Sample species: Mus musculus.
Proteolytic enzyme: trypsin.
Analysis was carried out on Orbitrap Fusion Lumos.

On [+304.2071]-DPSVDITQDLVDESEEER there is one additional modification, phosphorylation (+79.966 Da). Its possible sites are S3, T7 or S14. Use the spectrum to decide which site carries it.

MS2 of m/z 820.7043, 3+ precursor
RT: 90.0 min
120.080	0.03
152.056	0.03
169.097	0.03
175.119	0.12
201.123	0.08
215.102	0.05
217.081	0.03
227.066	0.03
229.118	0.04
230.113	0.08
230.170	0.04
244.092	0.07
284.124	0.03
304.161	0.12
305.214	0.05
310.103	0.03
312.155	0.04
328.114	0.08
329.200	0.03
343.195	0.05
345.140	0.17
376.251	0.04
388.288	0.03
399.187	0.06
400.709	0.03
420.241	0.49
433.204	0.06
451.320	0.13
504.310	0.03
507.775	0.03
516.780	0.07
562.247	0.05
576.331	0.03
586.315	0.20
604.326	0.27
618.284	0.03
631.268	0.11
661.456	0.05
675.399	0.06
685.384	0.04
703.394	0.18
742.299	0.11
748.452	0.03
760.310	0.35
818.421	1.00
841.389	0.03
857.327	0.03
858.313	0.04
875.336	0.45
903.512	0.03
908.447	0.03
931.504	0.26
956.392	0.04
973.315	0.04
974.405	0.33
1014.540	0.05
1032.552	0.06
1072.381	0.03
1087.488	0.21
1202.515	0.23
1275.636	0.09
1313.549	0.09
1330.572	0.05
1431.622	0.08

The modification is on S14: [+304.2071]-DPSVDITQDLVDES[+79.9663]EEER. Localization to S14 is in line with y7 at 973.315, b7 at 1032.552 and b9 at 1275.636; localization to T7 is not. Compatible with b3 at 604.326, b5 at 818.421 and b6 at 931.504: S14. Not compatible: S3.

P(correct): 99%
Explained peaks:
- y1, 175.119
- y2, 304.161
- y3, 433.204
- y4, 562.247
- y7, 973.315
- y8, 1072.381
- b1, 420.241
- b3, 604.326
- b4, 703.394
- b5, 818.421
- b6, 931.504
- b7, 1032.552
- b9, 1275.636
- y5-H3PO4, 631.268
- y6-H3PO4, 760.310
- y7-H3PO4, 875.336
- y8-H3PO4, 974.405
- y9-H3PO4, 1087.488
- y10-H3PO4, 1202.515
- y11-H3PO4, 1330.572
- y12-H3PO4, 1431.622
- b3-H2O, 586.315
- b4-H2O, 685.384
- b7-H2O, 1014.540
- a3, 576.331
- a4, 675.399
- a6, 903.512
- internal DI-CO, 201.123
- internal VD, 215.102
- internal DI, 229.118
- internal TQ, 230.113
- internal QD, 244.092
- internal ITQ, 343.195
- internal TQD, 345.140
- internal PSVD, 399.187
- tag ion, 305.214